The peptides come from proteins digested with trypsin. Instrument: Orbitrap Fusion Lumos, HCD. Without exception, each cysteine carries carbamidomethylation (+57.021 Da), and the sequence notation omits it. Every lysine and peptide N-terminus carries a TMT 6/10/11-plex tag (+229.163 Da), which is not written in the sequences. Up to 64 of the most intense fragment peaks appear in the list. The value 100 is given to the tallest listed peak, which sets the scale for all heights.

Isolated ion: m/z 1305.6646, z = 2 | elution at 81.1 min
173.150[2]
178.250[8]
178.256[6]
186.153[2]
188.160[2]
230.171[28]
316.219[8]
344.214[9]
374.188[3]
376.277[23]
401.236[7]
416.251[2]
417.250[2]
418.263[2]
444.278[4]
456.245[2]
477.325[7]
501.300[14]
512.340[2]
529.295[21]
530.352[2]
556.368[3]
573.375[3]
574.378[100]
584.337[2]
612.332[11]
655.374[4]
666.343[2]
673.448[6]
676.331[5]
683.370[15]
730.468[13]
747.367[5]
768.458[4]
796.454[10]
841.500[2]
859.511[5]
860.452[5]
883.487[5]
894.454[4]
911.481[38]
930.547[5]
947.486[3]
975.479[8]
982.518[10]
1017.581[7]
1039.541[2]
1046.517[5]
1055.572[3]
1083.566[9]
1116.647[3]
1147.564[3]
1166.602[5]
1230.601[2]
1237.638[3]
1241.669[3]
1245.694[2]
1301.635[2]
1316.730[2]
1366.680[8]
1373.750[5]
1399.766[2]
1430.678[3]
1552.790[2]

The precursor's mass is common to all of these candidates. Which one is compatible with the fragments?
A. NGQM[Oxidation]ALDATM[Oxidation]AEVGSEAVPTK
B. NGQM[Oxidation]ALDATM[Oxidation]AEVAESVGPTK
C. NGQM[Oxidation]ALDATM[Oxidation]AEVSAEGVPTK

Answer: C, NGQM[Oxidation]ALDATM[Oxidation]AEVSAEGVPTK.

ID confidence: 99%
Assignments:
m/z 574.378: y3
m/z 911.481: b7-64
m/z 230.171: cleaved tag
m/z 376.277: y1
m/z 529.295: b3
m/z 683.370: b5-64
m/z 501.300: a3
m/z 730.468: y5
m/z 612.332: b4-64
m/z 796.454: b6-64
m/z 982.518: b8-64
m/z 344.214: b1
m/z 1083.566: b9-64
m/z 975.479: b7
m/z 316.219: a1
m/z 1017.581: y8
m/z 401.236: b2
m/z 477.325: y2
m/z 673.448: y4
m/z 676.331: b4
m/z 930.547: y7
m/z 747.367: b5
m/z 1046.517: b8
m/z 860.452: b6
m/z 859.511: y6
m/z 556.368: y3-18
m/z 1116.647: y9
m/z 947.486: a7
m/z 1147.564: b9
m/z 1430.678: b12-64
m/z 841.500: y6-18
m/z 1230.601: b10-64
m/z 1399.766: y12-64
m/z 1316.730: y11
m/z 1245.694: y10
m/z 1301.635: b11-64